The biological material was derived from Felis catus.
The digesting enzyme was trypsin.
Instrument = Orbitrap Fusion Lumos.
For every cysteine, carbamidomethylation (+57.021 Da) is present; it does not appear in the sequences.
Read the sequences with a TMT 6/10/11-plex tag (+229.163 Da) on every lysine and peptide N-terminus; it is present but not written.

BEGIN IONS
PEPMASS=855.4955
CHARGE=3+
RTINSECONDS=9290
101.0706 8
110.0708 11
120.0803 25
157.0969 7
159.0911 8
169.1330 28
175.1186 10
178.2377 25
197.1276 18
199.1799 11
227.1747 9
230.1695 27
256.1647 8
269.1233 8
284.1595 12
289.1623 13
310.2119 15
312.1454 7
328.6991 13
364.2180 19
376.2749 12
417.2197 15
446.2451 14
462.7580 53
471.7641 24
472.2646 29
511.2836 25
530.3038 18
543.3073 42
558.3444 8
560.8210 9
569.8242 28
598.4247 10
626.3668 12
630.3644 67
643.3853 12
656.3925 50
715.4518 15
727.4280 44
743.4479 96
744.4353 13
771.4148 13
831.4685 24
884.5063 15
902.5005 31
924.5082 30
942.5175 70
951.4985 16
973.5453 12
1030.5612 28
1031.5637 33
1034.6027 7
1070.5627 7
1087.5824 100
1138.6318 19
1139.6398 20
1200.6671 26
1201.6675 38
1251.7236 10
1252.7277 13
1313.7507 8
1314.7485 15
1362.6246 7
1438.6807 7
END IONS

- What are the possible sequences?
  NAQIAQSPVLLLGGAASTLLQNR [99%]

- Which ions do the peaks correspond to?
  - immonium Q, 101.0706
- internal-PV-CO, 169.1330
- y1, 175.1186
- internal-PV, 197.1276
- internal-LL-CO, 199.1799
- internal-LL, 227.1747
- intact tag, 230.1695
- internal-SPV, 284.1595
- y2, 289.1623
- internal-PVL, 310.2119
- y3, 417.2197
- y4, 530.3038
- b3, 543.3073
- y5-NH3, 626.3668
- y5, 643.3853
- b4, 656.3925
- b5, 727.4280
- y6, 744.4353
- y7, 831.4685
- y8, 902.5005
- b7-H2O, 924.5082
- b7, 942.5175
- y9, 973.5453
- y10, 1030.5612
- y10 isotope, 1031.5637
- y11-NH3, 1070.5627
- y11, 1087.5824
- b9, 1138.6318
- b9 isotope, 1139.6398
- y12, 1200.6671
- y12 isotope, 1201.6675
- b10, 1251.7236
- b10 isotope, 1252.7277
- y13, 1313.7507

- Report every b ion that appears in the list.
  b3, b4, b5, b7, b9 and b10.

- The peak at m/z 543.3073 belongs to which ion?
  The annotation at m/z 543.3073 is b3, which stands for the first 3 residues (NAQ), charge 1+.